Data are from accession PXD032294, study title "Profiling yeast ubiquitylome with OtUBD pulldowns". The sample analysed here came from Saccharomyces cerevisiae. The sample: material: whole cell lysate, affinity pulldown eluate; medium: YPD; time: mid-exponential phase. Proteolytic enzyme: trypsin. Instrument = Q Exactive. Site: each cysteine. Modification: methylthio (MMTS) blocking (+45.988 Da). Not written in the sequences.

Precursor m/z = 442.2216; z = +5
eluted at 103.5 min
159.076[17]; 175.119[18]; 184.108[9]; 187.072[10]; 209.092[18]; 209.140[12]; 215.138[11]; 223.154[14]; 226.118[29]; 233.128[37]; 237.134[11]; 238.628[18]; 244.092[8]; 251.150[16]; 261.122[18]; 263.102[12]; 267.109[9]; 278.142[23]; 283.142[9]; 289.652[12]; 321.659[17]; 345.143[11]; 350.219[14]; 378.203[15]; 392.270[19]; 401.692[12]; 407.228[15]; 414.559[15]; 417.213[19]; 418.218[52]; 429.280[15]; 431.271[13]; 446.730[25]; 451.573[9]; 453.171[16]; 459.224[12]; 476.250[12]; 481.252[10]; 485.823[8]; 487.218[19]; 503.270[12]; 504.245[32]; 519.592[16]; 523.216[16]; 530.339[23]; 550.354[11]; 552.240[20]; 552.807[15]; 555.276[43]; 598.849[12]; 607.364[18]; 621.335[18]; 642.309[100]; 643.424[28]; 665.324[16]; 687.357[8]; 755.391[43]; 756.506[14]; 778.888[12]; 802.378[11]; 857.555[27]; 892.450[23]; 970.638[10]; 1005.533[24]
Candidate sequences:
1) DKPYFDAEHVIHISHGWR [very high, 99%]
Molecular formula: C102H143N29O27; Mass error: +0.4 ppm; Intensity explained: 67%; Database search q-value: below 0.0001; Source protein: Glycerol-1-phosphate phosphohydrolase 1 (GPP1, P41277); Residues: 40-57; Species: Saccharomyces cerevisiae; Measured neutral mass: 2206.072 Da
Assignments: 159.076: int DA-CO | 175.119: y1 | 187.072: int DA | 209.140: int HV-CO | 223.154: int IH-CO | 226.118: b2-H2O | 233.128: int PY-CO | 237.134: int HV | 251.150: int IH | 261.122: int PY | 263.102: int FD | 267.109: int EH | 278.142: y4 2+ | 321.659: y5 2+ | 350.219: int HVI | 378.203: y6 2+ | 414.559: y10 3+ | 418.218: y3 | 446.730: y7 2+ | 453.171: int DAEH | 476.250: a4 | 481.252: y12 3+ | 487.218: b4-NH3 | 503.270: y8 2+ | 504.245: b4 | 519.592: y13 3+ | 523.216: int PYFD | 552.240: b9 2+ | 552.807: y9 2+ | 555.276: y4 | 621.335: y10 2+ | 642.309: y5 | 755.391: y6 | 778.888: y13 2+ | 892.450: y7 | 1005.533: y8